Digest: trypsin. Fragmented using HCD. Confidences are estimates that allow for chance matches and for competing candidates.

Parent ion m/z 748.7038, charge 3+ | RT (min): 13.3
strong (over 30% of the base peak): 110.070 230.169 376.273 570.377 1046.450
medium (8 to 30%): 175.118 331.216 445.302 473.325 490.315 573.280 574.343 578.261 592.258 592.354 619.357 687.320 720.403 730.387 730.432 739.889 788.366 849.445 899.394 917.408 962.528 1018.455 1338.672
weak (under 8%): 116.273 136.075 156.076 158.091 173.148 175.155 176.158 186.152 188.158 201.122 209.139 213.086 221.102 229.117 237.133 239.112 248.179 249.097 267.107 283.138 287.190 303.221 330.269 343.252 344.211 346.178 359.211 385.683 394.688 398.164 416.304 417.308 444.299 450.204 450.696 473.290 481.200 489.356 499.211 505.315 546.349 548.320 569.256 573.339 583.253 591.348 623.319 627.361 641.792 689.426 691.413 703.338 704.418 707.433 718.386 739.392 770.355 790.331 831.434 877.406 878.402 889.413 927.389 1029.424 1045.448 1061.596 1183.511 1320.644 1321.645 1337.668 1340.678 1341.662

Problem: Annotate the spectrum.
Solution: 110.070 = H immonium; 209.139 = int(HV-CO); 230.169 = cleaved tag; 237.133 = int(HV); 239.112 = int(EH-CO); 249.097 = int(EH-H2O); 267.107 = int(EH); 344.211 = b1; 376.273 = y1; 473.290 = y2-NH3; 490.315 = y2; 573.280 = b3; 583.253 = b8-H2O++; 592.258 = b8++; 619.357 = y3; 641.792 = b9++; 687.320 = b4; 720.403 = y4; 770.355 = b5-H2O; 788.366 = b5; 831.434 = y5-H2O; 849.445 = y5; 889.413 = a6; 899.394 = b6-H2O; 917.408 = b6; 962.528 = y6; 1018.455 = a7; 1029.424 = b7-NH3; 1046.450 = b7; 1061.596 = y7; 1183.511 = b8

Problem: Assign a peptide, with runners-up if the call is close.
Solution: {"[+229.1629]-NNDNTEEHVLETENK[+229.1629]": 0.99}